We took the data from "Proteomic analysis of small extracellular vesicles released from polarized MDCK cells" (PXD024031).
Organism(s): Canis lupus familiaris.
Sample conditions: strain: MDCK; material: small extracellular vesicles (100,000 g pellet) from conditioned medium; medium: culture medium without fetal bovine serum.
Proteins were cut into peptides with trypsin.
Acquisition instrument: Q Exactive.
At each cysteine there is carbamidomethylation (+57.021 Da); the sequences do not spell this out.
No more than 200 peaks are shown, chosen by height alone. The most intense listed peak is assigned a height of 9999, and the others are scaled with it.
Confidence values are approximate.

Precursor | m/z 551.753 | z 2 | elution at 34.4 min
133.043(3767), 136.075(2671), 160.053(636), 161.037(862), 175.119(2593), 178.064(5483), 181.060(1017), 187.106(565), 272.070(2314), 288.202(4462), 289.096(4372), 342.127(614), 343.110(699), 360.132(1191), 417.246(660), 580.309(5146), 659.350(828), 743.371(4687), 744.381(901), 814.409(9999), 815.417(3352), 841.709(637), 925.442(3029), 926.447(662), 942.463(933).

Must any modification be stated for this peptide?
No.

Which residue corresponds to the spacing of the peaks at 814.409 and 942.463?
The gap is 128.054, which matches glutamine (Q), residue mass 128.059.

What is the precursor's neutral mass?
1101.491 Da, obtained as 2 × (m/z − 1.00728).

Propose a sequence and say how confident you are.
CQSFYELR, secure

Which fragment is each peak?
175.119: y1
288.202: y2
417.246: y3
580.309: y4
814.409: y6
942.463: y7
289.096: b2
925.442: y7-NH3
272.070: b2-NH3
133.043: a1
136.075: imm Y
815.417: y6 M+1
926.447: y7-NH3 M+1

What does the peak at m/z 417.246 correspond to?
m/z 417.246 is identified as y3, representing the last 3 residues (ELR), charge 1+.